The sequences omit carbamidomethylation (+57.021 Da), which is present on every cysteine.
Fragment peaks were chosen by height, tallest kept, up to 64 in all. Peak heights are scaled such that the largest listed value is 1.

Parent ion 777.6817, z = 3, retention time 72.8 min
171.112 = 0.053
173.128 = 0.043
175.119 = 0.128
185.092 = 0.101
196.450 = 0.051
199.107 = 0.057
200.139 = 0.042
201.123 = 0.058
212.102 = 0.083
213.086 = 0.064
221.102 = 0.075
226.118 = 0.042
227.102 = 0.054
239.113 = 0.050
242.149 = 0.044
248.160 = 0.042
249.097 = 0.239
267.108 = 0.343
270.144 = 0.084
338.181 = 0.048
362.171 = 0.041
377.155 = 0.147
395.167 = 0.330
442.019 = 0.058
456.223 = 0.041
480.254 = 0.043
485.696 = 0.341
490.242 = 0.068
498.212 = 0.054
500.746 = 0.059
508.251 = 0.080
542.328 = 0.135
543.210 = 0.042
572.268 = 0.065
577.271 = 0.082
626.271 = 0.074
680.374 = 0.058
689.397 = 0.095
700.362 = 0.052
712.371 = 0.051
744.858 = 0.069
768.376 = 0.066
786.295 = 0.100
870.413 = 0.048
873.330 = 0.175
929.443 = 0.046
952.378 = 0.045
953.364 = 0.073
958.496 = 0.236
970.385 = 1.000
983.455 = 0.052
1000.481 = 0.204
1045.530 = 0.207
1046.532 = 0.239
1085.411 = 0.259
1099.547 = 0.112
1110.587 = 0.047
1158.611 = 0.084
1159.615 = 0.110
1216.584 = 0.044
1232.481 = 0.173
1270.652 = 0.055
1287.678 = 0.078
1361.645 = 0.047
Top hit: WNKPTASSGAVFDPSCQCYR - 99%
Modifications: only the fixed ones
Elemental formula: C100H147N29O32S2
Calculated mass: 2330.0208 Da
Mass error: +1.0 ppm
Matched intensity: 48%
Cleavages seen: 11 of 19
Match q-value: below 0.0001
Precursor neutral mass: 2330.023 Da
Fragment ions:
mz,ion
171.112,internal AV
175.119,y_1
185.092,internal PS
199.107,internal PT
213.086,internal DP
270.144,internal PTA
338.181,y_2
362.171,internal VFD
456.223,b_9-H2O++
485.696,y_7++
498.212,y_3
500.746,b_10++
543.210,y_8++
626.271,y_4
786.295,y_5
873.330,y_6
929.443,b_9
952.378,y_7-H2O
953.364,y_7-NH3
970.385,y_7
983.455,b_10-NH3
1000.481,b_10
1085.411,y_8
1099.547,b_11
1232.481,y_9
1361.645,b_13

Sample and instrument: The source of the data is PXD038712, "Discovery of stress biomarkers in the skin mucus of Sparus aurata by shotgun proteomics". Source organism: Sparus aurata. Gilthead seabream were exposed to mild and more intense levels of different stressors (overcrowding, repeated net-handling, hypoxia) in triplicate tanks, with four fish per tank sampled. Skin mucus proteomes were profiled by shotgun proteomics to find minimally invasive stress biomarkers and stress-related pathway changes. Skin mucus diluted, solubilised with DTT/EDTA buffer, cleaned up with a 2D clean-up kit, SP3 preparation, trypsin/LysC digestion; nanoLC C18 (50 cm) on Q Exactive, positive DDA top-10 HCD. The protease used was trypsin. Which instrument? Q Exactive.